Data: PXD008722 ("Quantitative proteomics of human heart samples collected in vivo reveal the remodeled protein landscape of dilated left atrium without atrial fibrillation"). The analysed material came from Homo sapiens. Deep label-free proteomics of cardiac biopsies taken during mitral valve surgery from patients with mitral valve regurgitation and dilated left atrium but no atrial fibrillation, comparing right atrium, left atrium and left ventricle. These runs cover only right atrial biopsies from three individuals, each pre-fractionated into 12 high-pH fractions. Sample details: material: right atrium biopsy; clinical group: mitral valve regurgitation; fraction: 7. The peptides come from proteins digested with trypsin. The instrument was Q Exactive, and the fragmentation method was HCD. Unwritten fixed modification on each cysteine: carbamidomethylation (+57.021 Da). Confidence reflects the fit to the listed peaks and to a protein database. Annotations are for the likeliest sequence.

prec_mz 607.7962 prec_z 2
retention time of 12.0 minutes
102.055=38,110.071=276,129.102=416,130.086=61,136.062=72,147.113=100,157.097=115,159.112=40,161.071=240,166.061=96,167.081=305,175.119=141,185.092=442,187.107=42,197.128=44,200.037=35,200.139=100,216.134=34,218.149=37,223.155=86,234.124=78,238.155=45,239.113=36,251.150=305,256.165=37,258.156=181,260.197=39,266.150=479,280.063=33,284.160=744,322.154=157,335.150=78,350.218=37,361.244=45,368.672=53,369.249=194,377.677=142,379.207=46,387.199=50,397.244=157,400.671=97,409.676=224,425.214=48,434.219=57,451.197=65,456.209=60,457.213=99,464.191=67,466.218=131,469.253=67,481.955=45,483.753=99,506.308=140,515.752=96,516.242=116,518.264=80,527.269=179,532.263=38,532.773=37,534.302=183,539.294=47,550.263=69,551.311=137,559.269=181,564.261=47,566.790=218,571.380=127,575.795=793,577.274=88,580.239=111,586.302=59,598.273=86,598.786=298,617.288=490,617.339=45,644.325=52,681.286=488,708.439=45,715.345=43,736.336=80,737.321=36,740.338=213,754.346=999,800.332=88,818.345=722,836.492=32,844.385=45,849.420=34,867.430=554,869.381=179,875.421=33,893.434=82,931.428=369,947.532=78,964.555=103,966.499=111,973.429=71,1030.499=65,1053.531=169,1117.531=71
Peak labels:
- 102.06: immonium E
- 110.07: immonium H
- 157.10: a2
- 159.11: int(SV-CO)
- 167.08: b2-H2O
- 175.12: y1
- 185.09: b2
- 187.11: int(SV)
- 223.16: int(LH-CO)
- 239.11: int(HT)
- 251.15: int(LH)
- 256.17: a3
- 258.16: y2-CH4SO
- 266.15: b3-H2O
- 284.16: b3
- 322.15: y2
- 350.22: int(VLH)
- 369.25: a4
- 377.68: y6-CH4SO++
- 387.20: y3-CH4SO
- 397.24: b4
- 400.67: y6-H2O++
- 409.68: y6++
- 434.22: y7-CH4SO++
- 451.20: y3
- 457.21: y7-H2O++
- 466.22: y7++
- 483.75: y8-CH4SO++
- 506.31: a5
- 515.75: y8++
- 516.24: y4-CH4SO
- 527.27: y9-CH4SO++
- 534.30: b5
- 550.26: y9-H2O++
- 559.27: y9++
- 575.80: p-CH4SO++
- 580.24: y4
- 598.79: p-H2O++
- 617.29: y5-CH4SO
- 617.34: b6-H2O
- 681.29: y5
- 754.35: y6-CH4SO
- 800.33: y6-H2O
- 818.35: y6
- 867.43: y7-CH4SO
- 875.42: b8-H2O
- 893.43: b8
- 931.43: y7
- 966.50: y8-CH4SO
- 1030.50: y8
- 1053.53: y9-CH4SO
- 1117.53: y9
Plausible peptides:
- PSVLHTEEM[Oxidation]R, probability 99%
Mods: oxidation on M9
Mass error: +1.4 ppm
Intensity explained: 74%
Cleavages seen: 9 of 9
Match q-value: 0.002
Precursor neutral mass: 1213.578 Da
Peptide ends: one end was not made by the enzyme
Residues the ladder does not order: none